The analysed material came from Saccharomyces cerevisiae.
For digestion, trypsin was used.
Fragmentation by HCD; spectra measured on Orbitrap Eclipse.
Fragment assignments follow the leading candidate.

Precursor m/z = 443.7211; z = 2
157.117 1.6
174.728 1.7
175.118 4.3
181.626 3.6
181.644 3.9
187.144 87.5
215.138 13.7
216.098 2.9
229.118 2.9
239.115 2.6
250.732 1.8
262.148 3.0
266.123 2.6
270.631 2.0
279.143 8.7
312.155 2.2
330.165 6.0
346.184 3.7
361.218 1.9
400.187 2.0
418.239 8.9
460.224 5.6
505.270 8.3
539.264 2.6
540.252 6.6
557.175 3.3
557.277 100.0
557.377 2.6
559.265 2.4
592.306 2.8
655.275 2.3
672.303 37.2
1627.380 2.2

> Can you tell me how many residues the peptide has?
It has 8 residues.

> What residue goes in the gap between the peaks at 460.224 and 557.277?
Peak-to-peak difference 97.053; matches proline (P), residue mass 97.053.

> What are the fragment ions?
175.12 = y1; 346.18 = y3; 460.22 = y4; 557.28 = y5; 279.14 = y5²⁺; 672.30 = y6; 215.14 = b2; 330.17 = b3; 540.25 = y5-NH3; 270.63 = y5-NH3²⁺; 655.28 = y6-NH3; 312.16 = b3-H2O; 187.14 = a2; 229.12 = internal ID

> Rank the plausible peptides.
TIDPNGNR (0.99)

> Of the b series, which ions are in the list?
b2 and b3.